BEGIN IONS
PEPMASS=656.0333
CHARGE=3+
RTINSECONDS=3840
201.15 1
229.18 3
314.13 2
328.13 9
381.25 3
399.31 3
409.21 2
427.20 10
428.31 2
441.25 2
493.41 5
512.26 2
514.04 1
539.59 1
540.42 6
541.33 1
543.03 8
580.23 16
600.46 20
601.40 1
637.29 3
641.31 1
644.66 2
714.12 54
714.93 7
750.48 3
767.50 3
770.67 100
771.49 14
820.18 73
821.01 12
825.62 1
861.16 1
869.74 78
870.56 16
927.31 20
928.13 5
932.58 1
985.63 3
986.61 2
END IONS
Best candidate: IDVVLNIDVPDEELVKR
Posterior probability: 0.99
Mods: none | Mass error: -0.1 ppm | Share of listed intensity explained: 85% | Cleavages seen: 8 of 16 | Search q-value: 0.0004 | Precursor neutral mass: 1965.078 Da
Assigned peaks: b2 229.18, b3 328.13, a4 399.31, b4-18 409.21, b4 427.20, b4 M+1 428.31, y8^2 493.41, b5 540.42, b5 M+1 541.33, y9^2 543.03, y15^3 580.23, y10^2 600.46, b6-17 637.29, y12^2 714.12, b7-17 750.48, b7 767.50, y13^2 770.67, y14^2 820.18, y15^2 869.74, y16^2 927.31, y8 985.63, y8 M+1 986.61

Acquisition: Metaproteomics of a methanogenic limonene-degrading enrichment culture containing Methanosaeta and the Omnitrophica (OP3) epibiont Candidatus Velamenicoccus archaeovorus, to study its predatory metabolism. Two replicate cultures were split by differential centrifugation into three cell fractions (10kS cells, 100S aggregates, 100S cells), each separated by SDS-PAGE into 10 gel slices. Experimental condition: run type: fraction series; organism: Methanosaeta and Candidatus Velamenicoccus archaeovorus (enrichment culture); material: cells; medium: methanogenic medium with limonene as carbon source; fraction: gel slice 10. Enzymatic digestion was performed using trypsin. Mass spectrometer: LTQ Orbitrap Velos. Fragmentation method: CID. Low-resolution MS/MS; allow 0.5 m/z on fragment masses.